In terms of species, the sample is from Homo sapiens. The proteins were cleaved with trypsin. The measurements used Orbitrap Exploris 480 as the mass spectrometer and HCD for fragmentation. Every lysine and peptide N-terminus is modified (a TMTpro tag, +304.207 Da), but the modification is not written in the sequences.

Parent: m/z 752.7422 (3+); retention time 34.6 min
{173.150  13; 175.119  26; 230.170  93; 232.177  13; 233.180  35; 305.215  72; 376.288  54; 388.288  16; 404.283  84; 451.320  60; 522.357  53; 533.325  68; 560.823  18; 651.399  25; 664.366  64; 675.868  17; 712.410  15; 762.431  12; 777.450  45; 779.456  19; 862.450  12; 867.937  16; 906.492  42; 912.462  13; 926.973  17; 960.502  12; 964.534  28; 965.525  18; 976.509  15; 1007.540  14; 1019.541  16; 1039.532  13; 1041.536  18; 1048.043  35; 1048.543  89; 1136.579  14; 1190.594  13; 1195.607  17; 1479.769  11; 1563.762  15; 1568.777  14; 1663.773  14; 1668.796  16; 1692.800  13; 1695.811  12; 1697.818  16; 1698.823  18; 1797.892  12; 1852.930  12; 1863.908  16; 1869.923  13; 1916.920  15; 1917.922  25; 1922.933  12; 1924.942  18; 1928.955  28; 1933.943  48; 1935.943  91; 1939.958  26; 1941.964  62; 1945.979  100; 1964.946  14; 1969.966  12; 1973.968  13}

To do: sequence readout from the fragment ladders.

Taking the precursor at m/z 752.7422 with its charge of 3+, we get a neutral mass of 2255.205 Da.

y ladder from the C-terminus, baseline water + proton = 19.018:
y1 451.320: +432.302 = K(+304.21)
y2 522.357: +71.037 = A
y3 651.399: +129.042 = E
y4 779.456: +128.057 = Q
y6 964.534: +185.078 = a gap that fits A + N, or G + Q (order open)
y? 1479.769: +515.235 = an unread stretch
y? 1852.930: +373.161 = an unread stretch
From the last y ion up to MH+: 403.28 = V with the terminal +304.21

b series | from N-terminus | start H+ (1.007):
b1 404.283: +403.276 = V with the terminal +304.21
b2 533.325: +129.042 = E
b3 664.366: +131.041 = M
b4 777.450: +113.084 = L/I
b5 906.492: +129.042 = E
b6 1007.540: +101.048 = T
b7 1136.579: +129.039 = E

Given the precursor mass, the b ion at 1136.579 and the y ion at 964.534 break bonds that are 156.11 apart: R

Reading, N- to C-terminus: VEMLETER[gap 185.078]QEAK (unresolved stretches are given as masses). L = Leu or Ile.

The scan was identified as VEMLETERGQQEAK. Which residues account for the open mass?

Gap 185.078 -> GQ (185.080)
Calculated mass 2255.208 Da; observed 2255.205 Da.

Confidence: 99%
Fragment assignments:
451.320 → y1
522.357 → y2
651.399 → y3
779.456 → y4
964.534 → y6
560.823 → y7++
675.868 → y9++
1479.769 → y10
862.450 → y12++
1852.930 → y13
926.973 → y13++
404.283 → b1
533.325 → b2
664.366 → b3
777.450 → b4
906.492 → b5
1007.540 → b6
1136.579 → b7
867.937 → b12++
762.431 → y4-NH3
376.288 → a1
305.215 → cleaved tag